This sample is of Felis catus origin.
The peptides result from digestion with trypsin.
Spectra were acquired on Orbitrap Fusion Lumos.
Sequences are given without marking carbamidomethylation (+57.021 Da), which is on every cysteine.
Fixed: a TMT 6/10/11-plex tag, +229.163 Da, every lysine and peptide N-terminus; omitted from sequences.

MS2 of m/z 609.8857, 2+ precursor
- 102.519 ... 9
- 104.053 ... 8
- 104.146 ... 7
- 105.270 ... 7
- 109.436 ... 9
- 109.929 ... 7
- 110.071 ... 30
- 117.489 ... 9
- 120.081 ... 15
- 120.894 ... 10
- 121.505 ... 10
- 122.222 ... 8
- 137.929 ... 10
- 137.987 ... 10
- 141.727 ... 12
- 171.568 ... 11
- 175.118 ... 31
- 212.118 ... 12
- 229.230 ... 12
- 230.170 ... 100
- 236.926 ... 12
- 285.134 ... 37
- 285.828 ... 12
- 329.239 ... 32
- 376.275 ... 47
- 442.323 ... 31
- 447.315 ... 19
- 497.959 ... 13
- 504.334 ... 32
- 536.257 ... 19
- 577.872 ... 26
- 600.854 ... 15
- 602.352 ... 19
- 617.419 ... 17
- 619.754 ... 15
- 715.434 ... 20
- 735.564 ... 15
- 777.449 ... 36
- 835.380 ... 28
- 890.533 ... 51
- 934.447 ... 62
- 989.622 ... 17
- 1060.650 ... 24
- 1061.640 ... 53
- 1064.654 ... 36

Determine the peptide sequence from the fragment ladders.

Precursor m/z = 609.8857, charge = 2+, neutral mass = 1217.757 Da.

y-ion ladder, read starting at the C-terminus, from H2O plus a proton (19.018):
y1 376.275: +357.257 = K(+229.16)
y2 447.315: +71.040 = A
y3 504.334: +57.019 = G
y4 617.419: +113.085 = L/I
y5 777.449: +160.030 = C(+57.02)
y6 890.533: +113.084 = L/I
The gap from the last y ion to the whole peptide (MH+) is 328.23, which corresponds to V with the terminal +229.16

Here is the b series, read from the N-terminus and starting from a proton (1.007):
b1 329.239: +328.232 = V with the terminal +229.16
b2 442.323: +113.084 = L/I
b3 602.352: +160.029 = C(+57.02)
b4 715.434: +113.082 = L/I
Difference between MH+ less water and the last b ion: 485.32 = a gap consistent with K(+229.16) + Q

Match = VICLGAK, mass (calc.) = 1217.757 Da. The ladders do not distinguish L from I.

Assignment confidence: 0.99
Marked peaks:
376.28 y1 +K
447.32 y2 +A
504.33 y3 +G
617.42 y4 +L
777.45 y5 +C
890.53 y6 +I
329.24 b1 +V
442.32 b2 +I
602.35 b3 +C
715.43 b4 +L
230.17 cleaved tag